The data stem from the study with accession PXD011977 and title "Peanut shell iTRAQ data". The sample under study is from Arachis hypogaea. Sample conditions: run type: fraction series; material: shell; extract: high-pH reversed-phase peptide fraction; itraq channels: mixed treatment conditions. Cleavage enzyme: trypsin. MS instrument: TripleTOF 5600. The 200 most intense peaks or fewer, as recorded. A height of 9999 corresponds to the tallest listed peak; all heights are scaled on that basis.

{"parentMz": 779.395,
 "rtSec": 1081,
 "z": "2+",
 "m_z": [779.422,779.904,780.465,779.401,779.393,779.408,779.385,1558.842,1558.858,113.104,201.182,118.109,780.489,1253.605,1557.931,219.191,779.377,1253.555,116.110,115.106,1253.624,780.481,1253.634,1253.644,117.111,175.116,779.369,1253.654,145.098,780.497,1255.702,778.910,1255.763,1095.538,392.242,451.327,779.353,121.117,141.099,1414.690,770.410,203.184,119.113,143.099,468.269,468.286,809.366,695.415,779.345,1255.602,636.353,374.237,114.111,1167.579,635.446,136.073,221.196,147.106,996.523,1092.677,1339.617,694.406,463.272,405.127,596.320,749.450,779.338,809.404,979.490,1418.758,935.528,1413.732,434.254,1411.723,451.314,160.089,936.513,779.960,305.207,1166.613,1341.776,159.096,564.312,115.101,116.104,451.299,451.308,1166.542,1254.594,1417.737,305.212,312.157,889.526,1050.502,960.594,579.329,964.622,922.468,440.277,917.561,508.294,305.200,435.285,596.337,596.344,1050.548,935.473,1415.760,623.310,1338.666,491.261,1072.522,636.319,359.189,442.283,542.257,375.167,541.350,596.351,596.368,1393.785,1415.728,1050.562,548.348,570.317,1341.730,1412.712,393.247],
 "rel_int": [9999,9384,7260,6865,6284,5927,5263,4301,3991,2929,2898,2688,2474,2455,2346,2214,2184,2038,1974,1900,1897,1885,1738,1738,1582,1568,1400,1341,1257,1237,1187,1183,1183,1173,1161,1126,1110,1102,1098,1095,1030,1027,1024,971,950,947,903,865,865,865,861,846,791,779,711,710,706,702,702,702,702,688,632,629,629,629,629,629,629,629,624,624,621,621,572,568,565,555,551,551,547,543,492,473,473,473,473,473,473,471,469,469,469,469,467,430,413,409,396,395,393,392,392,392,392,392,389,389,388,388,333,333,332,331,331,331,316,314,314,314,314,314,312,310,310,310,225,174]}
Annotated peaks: 113.104 reporter, 114.111 reporter, 115.106 reporter, 116.104 reporter, 116.110 reporter, 117.111 reporter, 118.109 reporter, 119.113 reporter, 121.117 reporter, 175.116 y_1, 305.212 tag ion, 392.242 b_1, 393.247 b_1 isotope, 435.285 a_2, 491.261 y_4-NH3, 508.294 y_4, 579.329 y_5, 623.310 b_3, 636.353 y_6, 770.410 prec-H2O++, 779.408 prec++, 779.904 prec++ isotope, 809.366 b_5, 922.468 b_6, 979.490 b_7, 1050.502 b_8, 1095.538 y_10, 1166.542 y_11
Putative peptide: (+304.21)-SAC(+57.02)GELGAYGIR
Assignment confidence: 90%
Matched intensity: 26%; Bonds covered: 8 of 11; Protein's organism: Arachis hypogaea; Measured neutral mass: 1556.775 Da; Residues the ladder does not order: G4-E5, Y9-I11